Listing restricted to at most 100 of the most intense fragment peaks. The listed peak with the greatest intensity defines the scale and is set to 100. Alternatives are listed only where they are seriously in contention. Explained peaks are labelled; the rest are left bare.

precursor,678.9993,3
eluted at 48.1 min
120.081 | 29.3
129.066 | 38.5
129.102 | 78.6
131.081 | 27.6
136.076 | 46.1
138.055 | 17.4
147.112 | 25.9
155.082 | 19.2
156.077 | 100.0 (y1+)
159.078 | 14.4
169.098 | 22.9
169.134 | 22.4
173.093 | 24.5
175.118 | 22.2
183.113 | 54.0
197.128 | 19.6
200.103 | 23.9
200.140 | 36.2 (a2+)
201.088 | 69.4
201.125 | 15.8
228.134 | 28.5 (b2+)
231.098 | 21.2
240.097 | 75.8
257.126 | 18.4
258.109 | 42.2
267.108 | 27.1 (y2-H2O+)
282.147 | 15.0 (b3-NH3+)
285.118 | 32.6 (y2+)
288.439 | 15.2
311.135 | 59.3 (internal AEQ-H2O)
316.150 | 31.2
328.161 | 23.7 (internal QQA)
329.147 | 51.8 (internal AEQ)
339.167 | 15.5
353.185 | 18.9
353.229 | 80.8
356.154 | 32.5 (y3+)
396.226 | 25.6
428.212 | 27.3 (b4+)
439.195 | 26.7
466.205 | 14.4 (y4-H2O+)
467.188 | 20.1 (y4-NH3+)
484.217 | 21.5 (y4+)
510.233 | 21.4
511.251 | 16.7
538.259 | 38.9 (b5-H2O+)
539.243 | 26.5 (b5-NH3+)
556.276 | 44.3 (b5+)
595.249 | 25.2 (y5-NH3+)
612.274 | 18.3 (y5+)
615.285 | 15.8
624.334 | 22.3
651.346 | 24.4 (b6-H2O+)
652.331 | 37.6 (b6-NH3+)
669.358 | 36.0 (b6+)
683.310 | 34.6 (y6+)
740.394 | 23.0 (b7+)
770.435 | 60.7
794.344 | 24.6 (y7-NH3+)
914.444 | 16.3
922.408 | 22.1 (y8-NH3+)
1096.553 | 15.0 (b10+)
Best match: QVAEQLAEQVQQAQQAEH
Estimated confidence: very strong
Other contenders: none
Modified residues: none
Monoisotopic mass: 2033.9766 Da
Precursor mass error: -0.3 ppm
Explained intensity: 44%
Backbone bonds with an ion: 12 of 17
Cleavage: one end was not made by the enzyme
Residues the ladder does not order: Q1-V2, A3-E4, E8-V10

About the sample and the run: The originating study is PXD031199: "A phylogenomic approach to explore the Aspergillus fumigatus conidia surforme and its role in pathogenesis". The protease used was trypsin. Measured on Q Exactive HF.